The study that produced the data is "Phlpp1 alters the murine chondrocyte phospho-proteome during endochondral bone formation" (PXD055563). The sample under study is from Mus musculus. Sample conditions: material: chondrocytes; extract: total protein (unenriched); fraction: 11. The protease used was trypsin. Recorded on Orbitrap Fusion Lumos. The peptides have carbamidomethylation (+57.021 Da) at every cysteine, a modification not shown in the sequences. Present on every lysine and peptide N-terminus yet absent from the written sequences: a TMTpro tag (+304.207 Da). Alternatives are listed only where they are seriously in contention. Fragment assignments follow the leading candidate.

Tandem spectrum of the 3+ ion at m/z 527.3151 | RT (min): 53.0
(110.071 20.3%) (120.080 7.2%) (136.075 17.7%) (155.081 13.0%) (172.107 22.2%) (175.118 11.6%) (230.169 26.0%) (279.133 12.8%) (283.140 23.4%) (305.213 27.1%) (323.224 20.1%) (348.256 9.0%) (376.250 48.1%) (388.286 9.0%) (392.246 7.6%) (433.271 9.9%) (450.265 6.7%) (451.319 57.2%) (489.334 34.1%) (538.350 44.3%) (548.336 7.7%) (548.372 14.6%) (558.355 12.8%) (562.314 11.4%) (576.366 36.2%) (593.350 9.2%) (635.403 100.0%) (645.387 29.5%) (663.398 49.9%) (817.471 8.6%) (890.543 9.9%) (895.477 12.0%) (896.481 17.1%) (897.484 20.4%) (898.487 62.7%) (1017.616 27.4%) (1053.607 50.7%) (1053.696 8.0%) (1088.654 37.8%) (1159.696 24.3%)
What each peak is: 451.319 is y1 +K; 538.350 is y2 +S; 635.403 is y3 +P; 376.250 is b1 +A; 489.334 is b2 +L; 576.366 is b3 +S; 663.398 is b4 +S; 817.471 is b6 +PG; 450.265 is y6-H2O++; 558.355 is b3-H2O; 645.387 is b4-H2O; 348.256 is a1; 548.372 is a3; 155.081 is internal-PG; 283.140 is internal-PGQ; 305.213 is tag ion
Suggested sequence: ALSSPGQPSK
Confidence: high, 99%
Mods: only the fixed ones; Formula: C57[13C]14H120N14[15N]4O21; Monoisotopic mass: 1578.9227 Da; Precursor error: +0.5 ppm; Source protein: Mothers against decapentaplegic homolog 5 (Smad5, P97454); Protein's organism: Mus musculus; Order not fixed by the main ion series: P5-G6